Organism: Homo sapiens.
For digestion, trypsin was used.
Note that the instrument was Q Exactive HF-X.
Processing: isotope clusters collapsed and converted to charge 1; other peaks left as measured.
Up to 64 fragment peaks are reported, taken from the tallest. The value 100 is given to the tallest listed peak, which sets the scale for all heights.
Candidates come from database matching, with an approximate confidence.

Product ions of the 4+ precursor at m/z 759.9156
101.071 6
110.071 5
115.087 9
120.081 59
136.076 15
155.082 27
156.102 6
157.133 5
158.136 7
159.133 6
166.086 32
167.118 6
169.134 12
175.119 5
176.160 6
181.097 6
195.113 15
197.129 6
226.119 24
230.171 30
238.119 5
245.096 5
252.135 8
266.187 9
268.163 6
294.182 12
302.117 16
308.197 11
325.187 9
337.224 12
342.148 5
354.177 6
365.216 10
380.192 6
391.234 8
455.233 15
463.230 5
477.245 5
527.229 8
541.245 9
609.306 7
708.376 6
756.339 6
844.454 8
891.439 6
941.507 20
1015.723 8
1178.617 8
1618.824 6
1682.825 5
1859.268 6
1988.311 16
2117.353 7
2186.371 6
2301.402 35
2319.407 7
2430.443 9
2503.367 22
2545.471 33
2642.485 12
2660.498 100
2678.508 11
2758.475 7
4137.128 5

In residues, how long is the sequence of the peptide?
It contains 17 residues.

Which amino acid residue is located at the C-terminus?
F (phenylalanine).

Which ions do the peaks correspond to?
{"166.086": "y1 +F", "1015.723": "b3 +[TMT6plex]-AK[TMT6plex]K[TMT6plex]", "1859.268": "b8", "1988.311": "b9 +E", "2117.353": "b10 +E", "2758.475": "b15", "2186.371": "b11-98", "2301.402": "b12-98", "2430.443": "b13-98", "2545.471": "b14-98", "2660.498": "b15-98", "120.081": "imm F", "136.076": "imm Y", "230.171": "tag ion"}

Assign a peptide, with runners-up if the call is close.
[TMT6plex]-AK[TMT6plex]K[TMT6plex]PIK[TMT6plex]YLEES[Phospho]DEDDLF [firm, 99%]

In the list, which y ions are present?
y1.

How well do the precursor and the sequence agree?
The m/z should be 759.9143 in theory, so the error is +1.8 ppm.

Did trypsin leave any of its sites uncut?
The number of missed sites is 2: after K2 and K6.